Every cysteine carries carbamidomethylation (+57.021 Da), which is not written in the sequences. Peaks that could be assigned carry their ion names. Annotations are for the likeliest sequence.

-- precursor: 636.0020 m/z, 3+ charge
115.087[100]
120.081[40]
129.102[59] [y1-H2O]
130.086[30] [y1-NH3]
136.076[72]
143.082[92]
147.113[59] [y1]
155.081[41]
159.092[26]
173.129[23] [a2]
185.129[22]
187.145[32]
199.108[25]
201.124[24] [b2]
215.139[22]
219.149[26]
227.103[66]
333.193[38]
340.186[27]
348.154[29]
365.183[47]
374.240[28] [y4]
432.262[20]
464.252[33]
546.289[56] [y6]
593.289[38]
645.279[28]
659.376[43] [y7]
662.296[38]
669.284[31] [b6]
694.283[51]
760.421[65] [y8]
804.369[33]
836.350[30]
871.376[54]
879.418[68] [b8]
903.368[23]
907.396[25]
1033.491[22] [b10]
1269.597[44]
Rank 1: SLEDHSPLPGITLGDIGGK (secure, 99%)
Precursor error: -0.1 ppm
Matched intensity: 31%
Bond coverage: 9 of 18
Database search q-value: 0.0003
Species: Brachypodium distachyon

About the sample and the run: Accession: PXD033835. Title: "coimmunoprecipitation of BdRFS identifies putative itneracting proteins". In terms of species, the sample is from Brachypodium distachyon. Sample conditions: material: leaf; health: healthy; extract: co-immunoprecipitation eluate, in-gel trypsin digest. The digesting enzyme was trypsin. Instrument used: Q Exactive HF. Processing: isotope clusters collapsed and converted to charge 1; other peaks left as measured.